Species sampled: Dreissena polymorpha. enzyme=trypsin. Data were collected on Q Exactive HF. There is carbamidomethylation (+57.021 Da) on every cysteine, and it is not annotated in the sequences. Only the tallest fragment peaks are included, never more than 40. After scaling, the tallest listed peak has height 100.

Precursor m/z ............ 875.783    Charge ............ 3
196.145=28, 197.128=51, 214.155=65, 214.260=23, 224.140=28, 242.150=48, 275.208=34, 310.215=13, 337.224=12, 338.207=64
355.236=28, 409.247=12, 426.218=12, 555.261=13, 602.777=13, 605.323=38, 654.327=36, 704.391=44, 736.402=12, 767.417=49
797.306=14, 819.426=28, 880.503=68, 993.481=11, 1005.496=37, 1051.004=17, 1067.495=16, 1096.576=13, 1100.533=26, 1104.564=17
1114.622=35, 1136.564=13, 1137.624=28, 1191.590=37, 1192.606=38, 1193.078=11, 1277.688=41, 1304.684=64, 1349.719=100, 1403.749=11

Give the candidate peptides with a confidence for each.
QLLAVDESNDHVLSVWDVSQDKK (very likely, 90%)

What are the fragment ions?
214.155 a2 | 338.207 b3-NH3 | 1304.684 y11 | 242.150 b2 | 704.391 y6 | 605.323 y5 | 1192.606 y21²⁺ | 1005.496 y8 | 1191.590 y10 | 275.208 y2 | 819.426 y7 | 224.140 b2-H2O | 355.236 b3 | 1100.533 y19²⁺ | 1051.004 y18²⁺ | 1104.564 y9 | 1067.495 b10-H2O | 602.777 b11-H2O²⁺ | 409.247 b4-NH3 | 337.224 b3-H2O | 993.481 y17²⁺ | 1403.749 y12

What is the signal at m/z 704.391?
m/z 704.391 represents y6, namely the last 6 residues (VSQDKK), charge 1+.

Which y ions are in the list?
y2, y5, y6, y7, y8, y9, y10, y11, y12, y17, y18, y19 and y21.

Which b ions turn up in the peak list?
b2 and b3.